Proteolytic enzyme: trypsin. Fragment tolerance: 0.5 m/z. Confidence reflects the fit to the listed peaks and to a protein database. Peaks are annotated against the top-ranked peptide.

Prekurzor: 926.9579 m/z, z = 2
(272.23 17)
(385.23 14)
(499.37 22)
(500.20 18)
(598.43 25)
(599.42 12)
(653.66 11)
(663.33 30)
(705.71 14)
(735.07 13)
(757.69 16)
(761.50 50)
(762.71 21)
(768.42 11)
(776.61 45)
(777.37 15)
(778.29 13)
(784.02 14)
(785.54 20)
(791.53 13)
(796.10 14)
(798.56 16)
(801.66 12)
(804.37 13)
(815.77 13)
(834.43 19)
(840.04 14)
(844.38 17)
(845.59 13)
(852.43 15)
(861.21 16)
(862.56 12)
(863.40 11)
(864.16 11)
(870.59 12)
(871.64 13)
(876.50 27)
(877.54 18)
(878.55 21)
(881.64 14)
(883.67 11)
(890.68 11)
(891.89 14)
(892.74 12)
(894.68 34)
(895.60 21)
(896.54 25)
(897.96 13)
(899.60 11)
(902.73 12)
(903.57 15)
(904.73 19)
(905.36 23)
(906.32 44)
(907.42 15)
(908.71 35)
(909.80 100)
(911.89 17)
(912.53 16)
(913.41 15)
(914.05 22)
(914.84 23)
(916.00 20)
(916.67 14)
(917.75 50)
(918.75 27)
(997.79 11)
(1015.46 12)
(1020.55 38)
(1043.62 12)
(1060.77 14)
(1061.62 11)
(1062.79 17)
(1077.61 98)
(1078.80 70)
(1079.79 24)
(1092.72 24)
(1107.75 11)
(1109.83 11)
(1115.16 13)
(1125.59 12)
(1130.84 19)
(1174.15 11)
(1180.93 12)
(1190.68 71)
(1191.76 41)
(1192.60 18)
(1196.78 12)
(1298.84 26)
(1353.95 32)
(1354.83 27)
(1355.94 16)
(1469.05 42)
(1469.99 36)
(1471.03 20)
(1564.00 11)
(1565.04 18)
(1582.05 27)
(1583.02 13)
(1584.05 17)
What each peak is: y2 = 272.23, y4 = 499.37, y5 = 598.43, y6 = 761.50, y7 = 876.50, y9 = 1020.55, y10 = 1077.61, y11 = 1190.68, y12 = 1353.95, y13 = 1469.05, y13++ = 735.07, y16++ = 870.59, b6 = 663.33, b7 = 776.61, b11 = 1092.72, b15 = 1582.05, b9-NH3 = 903.57, b4 or y3 = 385.23, p-H2O++ = 917.75, y5 isotope = 599.42, y7 isotope = 877.54, y10 isotope = 1078.80, y11 isotope = 1191.76, y13 isotope = 1469.99, b15 isotope = 1583.02
Likeliest peptide: IGN(deam)VN(deam)YLGSGDYVNIPR (0.95)
Mods: deamidation on N3 and deamidation on N5 | Precursor error: +0.5 ppm | Intensity explained: 39% | Neutral mass: 1851.901 Da | Order not fixed by the main ion series: G2-V4, S9-G10, N14-I15, P16-R17